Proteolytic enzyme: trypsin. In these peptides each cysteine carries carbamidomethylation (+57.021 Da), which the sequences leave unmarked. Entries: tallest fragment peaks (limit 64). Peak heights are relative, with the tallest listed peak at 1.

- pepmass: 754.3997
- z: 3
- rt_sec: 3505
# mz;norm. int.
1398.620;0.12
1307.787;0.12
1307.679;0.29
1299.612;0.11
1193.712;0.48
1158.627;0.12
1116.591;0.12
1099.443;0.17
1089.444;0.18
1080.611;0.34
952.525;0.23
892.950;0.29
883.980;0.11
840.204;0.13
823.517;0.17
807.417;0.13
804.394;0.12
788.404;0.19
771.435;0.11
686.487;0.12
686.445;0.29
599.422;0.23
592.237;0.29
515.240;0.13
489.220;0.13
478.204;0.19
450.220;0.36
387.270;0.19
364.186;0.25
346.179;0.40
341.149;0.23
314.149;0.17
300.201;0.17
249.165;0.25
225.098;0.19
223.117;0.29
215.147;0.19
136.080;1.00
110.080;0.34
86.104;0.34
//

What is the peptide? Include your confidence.
ISYIPGEGHNLQEHSIVLVR [confident, 99%]

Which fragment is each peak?
387.270 → y(3)
599.422 → y(5)
686.445 → y(6)
823.517 → y(7)
952.525 → y(8)
1080.611 → y(9)
1193.712 → y(10)
1307.787 → y(11)
892.950 → y(16)++
364.186 → b(3)
788.404 → b(14)++
807.417 → y(14)-NH3++
883.980 → y(16)-H2O++
346.179 → b(3)-H2O
341.149 → internal PGEG
478.204 → internal PGEGH
592.237 → internal PGEGHN

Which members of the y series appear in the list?
y3, y5, y6, y7, y8, y9, y10, y11 and y16.

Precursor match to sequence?
We calculate m/z 754.4061, so the error is -8.5 ppm.